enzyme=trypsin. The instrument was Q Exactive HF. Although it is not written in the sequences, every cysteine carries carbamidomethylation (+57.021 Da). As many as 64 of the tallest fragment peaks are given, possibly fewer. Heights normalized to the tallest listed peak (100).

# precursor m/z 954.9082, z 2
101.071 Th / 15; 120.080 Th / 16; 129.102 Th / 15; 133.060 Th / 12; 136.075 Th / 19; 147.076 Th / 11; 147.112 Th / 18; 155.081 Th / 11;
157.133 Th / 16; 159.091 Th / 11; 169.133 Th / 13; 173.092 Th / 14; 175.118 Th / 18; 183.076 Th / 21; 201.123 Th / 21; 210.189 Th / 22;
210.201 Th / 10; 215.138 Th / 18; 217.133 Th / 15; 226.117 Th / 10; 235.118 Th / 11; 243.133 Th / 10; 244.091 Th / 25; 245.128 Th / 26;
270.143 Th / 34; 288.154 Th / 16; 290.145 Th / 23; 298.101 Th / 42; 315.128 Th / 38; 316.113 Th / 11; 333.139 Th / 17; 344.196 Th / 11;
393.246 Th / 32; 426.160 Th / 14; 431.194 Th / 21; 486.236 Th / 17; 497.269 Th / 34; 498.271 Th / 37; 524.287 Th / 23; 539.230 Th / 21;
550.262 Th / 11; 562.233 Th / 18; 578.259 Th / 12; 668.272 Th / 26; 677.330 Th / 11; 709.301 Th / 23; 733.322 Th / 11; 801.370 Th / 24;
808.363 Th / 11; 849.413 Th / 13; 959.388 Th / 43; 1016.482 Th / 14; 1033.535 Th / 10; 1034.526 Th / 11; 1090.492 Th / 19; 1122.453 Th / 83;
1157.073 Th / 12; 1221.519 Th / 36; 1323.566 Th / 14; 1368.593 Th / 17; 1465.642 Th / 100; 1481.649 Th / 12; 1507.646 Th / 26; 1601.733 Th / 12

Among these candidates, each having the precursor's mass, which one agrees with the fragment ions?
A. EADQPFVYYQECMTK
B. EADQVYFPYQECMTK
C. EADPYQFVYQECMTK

Best fit: A
b and y ions matched in the spectrum: 10 for A, 7 for B and 5 for C.

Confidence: 0.99
Assigned peaks:
* 147.112 = y1
* 539.230 = y4
* 668.272 = y5
* 959.388 = y7
* 1122.453 = y8
* 1221.519 = y9
* 1368.593 = y10
* 1465.642 = y11
* 733.322 = y11++
* 316.113 = b3
* 129.102 = y1-H2O
* 183.076 = b2-H2O
* 298.101 = b3-H2O
* 426.160 = b4-H2O
* 173.092 = a2
* 315.128 = internal ADQ
* 344.196 = internal PFV
* 101.071 = immonium Q
* 120.080 = immonium F
* 136.075 = immonium Y